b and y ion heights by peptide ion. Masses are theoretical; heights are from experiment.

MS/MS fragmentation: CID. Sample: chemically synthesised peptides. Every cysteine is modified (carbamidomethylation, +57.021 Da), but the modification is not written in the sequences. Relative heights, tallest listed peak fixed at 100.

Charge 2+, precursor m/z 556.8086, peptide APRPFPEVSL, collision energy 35
219.1339 40 y2
318.2024 6 y3
325.1983 10 b3
398.2110 9 b7²⁺
447.7452 56 b8²⁺
491.2613 100 b9²⁺
521.2900 1 y9²⁺
544.2977 22 y5
569.3195 26 b5
788.4189 10 y7
795.4148 29 b7
894.4832 92 b8
981.5153 8 b9

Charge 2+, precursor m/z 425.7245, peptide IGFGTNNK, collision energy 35
147.1128 1 y1
171.1128 29 b2
261.1557 3 y2
318.1812 15 b3
340.6718 86 y6²⁺
369.1825 3 y7²⁺
375.1987 14 y3
476.2463 19 y4
533.2678 84 y5
590.2933 2 b6
680.3362 100 y6
704.3362 2 b7
737.3577 93 y7

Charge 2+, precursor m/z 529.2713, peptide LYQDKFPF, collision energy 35
166.0863 6 y1
277.1547 33 b2
391.1976 17 y6²⁺
405.2133 10 b3
410.2074 9 y3
446.7318 9 b7²⁺
472.7292 17 y7²⁺
520.2402 20 b4
538.3024 6 y4
648.3351 5 b5
653.3293 36 y5
781.3879 100 y6
892.4564 19 b7
944.4512 6 y7

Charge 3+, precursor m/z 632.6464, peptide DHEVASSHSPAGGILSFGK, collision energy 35
204.1343 2 y2
253.0931 39 b2
351.2027 4 y3
363.6563 10 b7²⁺
382.1357 27 b3
425.2451 2 y9²⁺
432.1858 22 b8²⁺
438.2347 8 y4
473.7715 63 y10²⁺
475.7018 100 b9²⁺
481.2041 16 b4
517.2875 18 y11²⁺
524.2281 4 b10²⁺
551.3188 16 y5
552.2413 16 b5
559.7467 12 b11²⁺
585.8170 10 y12²⁺
588.2574 14 b12²⁺
616.7682 10 b13²⁺
639.2733 2 b6
664.4028 12 y6
672.8489 6 y14²⁺
673.3102 14 b14²⁺
708.3675 43 y15²⁺
721.4243 8 y7
726.3053 6 b7
729.8522 6 b15²⁺
757.9017 51 y16²⁺
773.3682 6 b16²⁺
778.4457 22 y8
822.4230 86 y17²⁺
849.4828 12 y9
863.3642 8 b8
875.4132 10 b18²⁺
946.5356 98 y10
950.3962 16 b9
1033.5676 20 y11

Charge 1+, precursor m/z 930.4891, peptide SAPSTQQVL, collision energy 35
487.2875 2 y4
572.2675 4 b6
588.3351 3 y5
700.3260 12 b7
772.4199 100 y7
799.3945 52 b8

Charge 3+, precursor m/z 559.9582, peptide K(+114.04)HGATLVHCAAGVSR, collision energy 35
175.1190 4 y1
245.1426 8 y5²⁺
262.1510 9 y2
280.6612 2 y6²⁺
360.6765 9 y7²⁺
361.2194 4 y3
380.2041 40 b2
411.2350 7 b7²⁺
418.2408 19 y4
429.2060 69 y8²⁺
437.2256 9 b3
478.7402 25 y9²⁺
479.7645 49 b8²⁺
489.2780 34 y5
508.2627 11 b4
535.2822 25 y10²⁺
560.3151 2 y6
585.8060 9 y11²⁺
595.2984 16 b10²⁺
609.3104 7 b5
621.3246 11 y12²⁺
630.8170 12 b11²⁺
649.8353 100 y13²⁺
659.3277 12 b12²⁺
708.8619 6 b13²⁺
718.3648 53 y14²⁺
720.3458 75 y7
722.3944 18 b6
752.3779 14 b14²⁺
821.4628 49 b7
857.4047 21 y8
956.4731 2 y9
958.5217 4 b8

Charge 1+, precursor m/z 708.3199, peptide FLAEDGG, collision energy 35
248.0877 7 y3
261.1598 15 b2
332.1969 17 b3
377.1303 10 y4
448.1674 41 y5
461.2395 40 b4
561.2515 4 y6
576.2664 100 b5
633.2878 23 b6

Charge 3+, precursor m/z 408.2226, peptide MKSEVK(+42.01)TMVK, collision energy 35
147.1128 7 y1
189.1145 2 y3²⁺
239.6383 4 y4²⁺
246.1812 6 y2
260.1427 4 b2
288.1465 11 b5²⁺
324.6911 20 y5²⁺
373.1993 26 b6²⁺
374.2253 10 y6²⁺
377.2217 10 y3
423.7231 6 b7²⁺
476.2173 4 b4
478.2694 58 y4
482.2626 10 y8²⁺
489.2434 6 b8²⁺
538.7776 9 b9²⁺
546.3101 100 y9²⁺
575.2858 18 b5
648.3749 21 y5
745.3913 3 b6
747.4433 3 y6
846.4390 1 b7
963.5179 1 y8
977.4794 2 b8

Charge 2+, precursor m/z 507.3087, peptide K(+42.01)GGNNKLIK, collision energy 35
147.1128 4 y1
200.1030 11 b4²⁺
228.1343 100 b2
251.1916 1 y4²⁺
257.1244 1 b5²⁺
285.1557 15 b3
321.1719 8 b6²⁺
377.7140 2 b7²⁺
393.7452 29 y7²⁺
399.1987 19 b4
422.2560 59 y8²⁺
434.2560 45 b8²⁺
501.3759 2 y4
513.2416 8 b5
615.4188 3 y5
641.3365 8 b6
729.4617 2 y6
754.4206 1 b7
786.4832 77 y7
843.5047 80 y8
867.5047 59 b8

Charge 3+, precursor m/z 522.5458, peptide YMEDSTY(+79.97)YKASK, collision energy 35
234.1448 1 y2
295.1111 20 b2
298.6738 2 y5²⁺
305.1819 3 y3
420.1886 4 y6²⁺
424.1537 4 b3
433.2769 3 y4
470.7124 5 y7²⁺
514.2285 17 y8²⁺
539.1806 2 b4
571.7419 31 y9²⁺
596.3402 7 y5
626.2126 1 b5
636.2632 100 y10²⁺
701.7834 39 y11²⁺
710.2623 2 b11²⁺
839.3699 4 y6
940.4176 1 y7
1027.4496 1 y8